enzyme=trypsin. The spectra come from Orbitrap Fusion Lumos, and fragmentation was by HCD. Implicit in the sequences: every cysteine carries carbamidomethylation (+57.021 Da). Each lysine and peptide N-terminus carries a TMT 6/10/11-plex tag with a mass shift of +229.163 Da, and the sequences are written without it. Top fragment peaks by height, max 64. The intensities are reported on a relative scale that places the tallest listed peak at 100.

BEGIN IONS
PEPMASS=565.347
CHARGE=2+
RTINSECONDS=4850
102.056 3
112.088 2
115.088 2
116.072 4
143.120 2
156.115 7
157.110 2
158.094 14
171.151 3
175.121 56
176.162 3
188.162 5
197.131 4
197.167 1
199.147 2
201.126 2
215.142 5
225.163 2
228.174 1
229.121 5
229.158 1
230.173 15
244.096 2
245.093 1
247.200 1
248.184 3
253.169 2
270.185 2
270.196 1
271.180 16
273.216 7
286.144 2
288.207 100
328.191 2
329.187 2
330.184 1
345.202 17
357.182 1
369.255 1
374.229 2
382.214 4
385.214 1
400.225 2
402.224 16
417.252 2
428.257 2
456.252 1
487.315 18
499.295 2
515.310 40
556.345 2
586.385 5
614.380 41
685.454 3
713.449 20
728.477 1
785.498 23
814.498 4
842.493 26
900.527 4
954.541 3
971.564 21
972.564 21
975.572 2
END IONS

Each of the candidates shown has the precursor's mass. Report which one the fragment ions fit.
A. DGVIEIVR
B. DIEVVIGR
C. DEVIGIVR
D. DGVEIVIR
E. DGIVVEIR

Pick E, DGIVVEIR.

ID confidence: 0.99
Peak labels: immonium E = 102.056; immonium R-NH3 = 112.088; y1-H2O = 157.110; y1-NH3 = 158.094; internal VV-CO = 171.151; y1 = 175.121; internal VV = 199.147; internal VE-CO = 201.126; internal VE = 229.121; tag ion = 230.173; internal GIV = 270.185; y2-H2O = 270.196; y2-NH3 = 271.180; y2 = 288.207; internal VVE = 328.191; b1 = 345.202; internal GIVV = 369.255; a2 = 374.229; y3-NH3 = 400.225; b2 = 402.224; y3 = 417.252; a3 = 487.315; y4-NH3 = 499.295; b3 = 515.310; precursor-H2O^2 = 556.345; a4 = 586.385; b4 = 614.380; a5 = 685.454; b5 = 713.449; y6 = 728.477; y7 = 785.498; a6 = 814.498; b6 = 842.493